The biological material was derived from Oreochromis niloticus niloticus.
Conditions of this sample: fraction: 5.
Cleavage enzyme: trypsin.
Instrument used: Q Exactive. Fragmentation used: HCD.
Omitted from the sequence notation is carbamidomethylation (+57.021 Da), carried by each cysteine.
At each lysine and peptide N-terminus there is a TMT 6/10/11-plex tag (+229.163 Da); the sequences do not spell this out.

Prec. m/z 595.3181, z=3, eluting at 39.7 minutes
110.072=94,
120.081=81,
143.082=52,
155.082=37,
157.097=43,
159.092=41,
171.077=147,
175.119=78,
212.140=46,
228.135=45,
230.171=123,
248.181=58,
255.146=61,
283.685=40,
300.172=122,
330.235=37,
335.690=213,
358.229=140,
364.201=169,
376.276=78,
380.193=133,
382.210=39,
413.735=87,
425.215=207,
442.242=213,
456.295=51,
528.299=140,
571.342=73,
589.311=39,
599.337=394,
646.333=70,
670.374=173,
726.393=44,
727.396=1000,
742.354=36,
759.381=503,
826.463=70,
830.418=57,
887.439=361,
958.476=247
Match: GAP[+15.9949]GAAGVAGAP[+15.9949]GFP[+15.9949]GPR, probability 75%
Ion assignments: {"y1": 175.12, "y4": 442.24, "y5": 589.31, "y6": 646.33, "y7": 759.38, "y7^2": 380.19, "y8": 830.42, "y9": 887.44, "y10": 958.48, "b2": 358.23, "b4": 528.30, "b5": 599.34, "b6": 670.37, "b7": 727.40, "b8": 826.46, "y2-17": 255.15, "y4-17": 425.22, "y7-17": 742.35, "a2": 330.24, "a5": 571.34, "AA internal": 143.08, "GP internal": 155.08, "GV internal": 157.10, "P[+15.9949]G internal": 171.08, "AGV internal": 228.14, "F immonium": 120.08, "intact tag": 230.17}